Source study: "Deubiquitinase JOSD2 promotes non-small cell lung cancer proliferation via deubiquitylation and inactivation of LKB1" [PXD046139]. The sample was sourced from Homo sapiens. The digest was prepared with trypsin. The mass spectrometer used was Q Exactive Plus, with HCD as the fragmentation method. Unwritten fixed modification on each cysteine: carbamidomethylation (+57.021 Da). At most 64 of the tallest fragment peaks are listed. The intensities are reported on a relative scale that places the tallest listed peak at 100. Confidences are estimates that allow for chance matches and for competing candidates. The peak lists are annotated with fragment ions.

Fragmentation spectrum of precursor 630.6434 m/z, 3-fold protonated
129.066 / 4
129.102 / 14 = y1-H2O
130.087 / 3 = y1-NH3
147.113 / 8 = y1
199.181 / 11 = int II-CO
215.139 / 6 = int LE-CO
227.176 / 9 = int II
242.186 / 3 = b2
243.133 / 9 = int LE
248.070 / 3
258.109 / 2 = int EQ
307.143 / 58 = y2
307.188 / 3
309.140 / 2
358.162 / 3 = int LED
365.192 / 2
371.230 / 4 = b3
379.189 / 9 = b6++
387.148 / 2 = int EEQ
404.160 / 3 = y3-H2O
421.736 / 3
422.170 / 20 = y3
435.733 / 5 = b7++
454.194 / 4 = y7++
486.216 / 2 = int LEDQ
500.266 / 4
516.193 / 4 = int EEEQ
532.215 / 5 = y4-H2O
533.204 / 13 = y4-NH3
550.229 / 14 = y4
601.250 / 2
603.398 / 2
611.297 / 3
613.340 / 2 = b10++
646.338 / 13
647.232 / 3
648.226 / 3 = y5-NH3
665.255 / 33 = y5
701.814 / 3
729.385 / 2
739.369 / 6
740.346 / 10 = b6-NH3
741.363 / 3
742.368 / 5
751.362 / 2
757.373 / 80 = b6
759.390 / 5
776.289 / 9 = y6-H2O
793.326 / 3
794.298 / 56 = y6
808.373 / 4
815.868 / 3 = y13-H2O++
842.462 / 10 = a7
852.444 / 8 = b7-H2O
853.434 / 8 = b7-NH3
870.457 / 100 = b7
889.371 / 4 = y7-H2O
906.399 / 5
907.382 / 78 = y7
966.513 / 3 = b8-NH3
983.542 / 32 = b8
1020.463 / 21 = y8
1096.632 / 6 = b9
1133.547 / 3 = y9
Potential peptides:
* KLEEEQIILEDQN[Deamidated]CK (secure, 99%)
Calculated monoisotopic mass: 1888.9088 Da | Mass error: -0.2 ppm | Share of listed intensity explained: 89% | Bonds covered: 11 of 14 | Protein match: Myosin-9 (MYH9, P35579) | Precursor neutral mass: 1888.908 Da | Order not shown by the fragments: K1-L2, E4-Q6